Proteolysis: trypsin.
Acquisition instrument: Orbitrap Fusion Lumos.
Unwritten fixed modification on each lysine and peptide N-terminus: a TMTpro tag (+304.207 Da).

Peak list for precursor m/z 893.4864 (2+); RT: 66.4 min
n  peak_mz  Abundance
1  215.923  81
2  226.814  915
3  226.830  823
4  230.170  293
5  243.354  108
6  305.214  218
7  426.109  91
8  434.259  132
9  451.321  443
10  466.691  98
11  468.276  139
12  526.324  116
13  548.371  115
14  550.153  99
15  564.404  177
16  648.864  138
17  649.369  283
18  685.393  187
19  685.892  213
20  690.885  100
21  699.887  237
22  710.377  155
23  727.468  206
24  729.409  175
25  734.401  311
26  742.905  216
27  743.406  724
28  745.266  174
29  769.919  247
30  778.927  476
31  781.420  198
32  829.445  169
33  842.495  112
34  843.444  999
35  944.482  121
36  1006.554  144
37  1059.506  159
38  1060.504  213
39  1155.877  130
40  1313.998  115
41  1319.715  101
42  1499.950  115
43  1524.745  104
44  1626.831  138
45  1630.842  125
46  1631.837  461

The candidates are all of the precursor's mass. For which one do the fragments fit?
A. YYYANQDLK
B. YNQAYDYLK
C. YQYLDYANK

Option B. Matches among the b and y ions: 3 for A, 9 for B and 2 for C.

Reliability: very high
Matched peaks: 451.321 y1; 564.404 y2; 727.468 y3; 842.495 y4; 468.276 b1; 710.377 b3; 781.420 b4; 944.482 b5; 1059.506 b6; 305.214 cleaved tag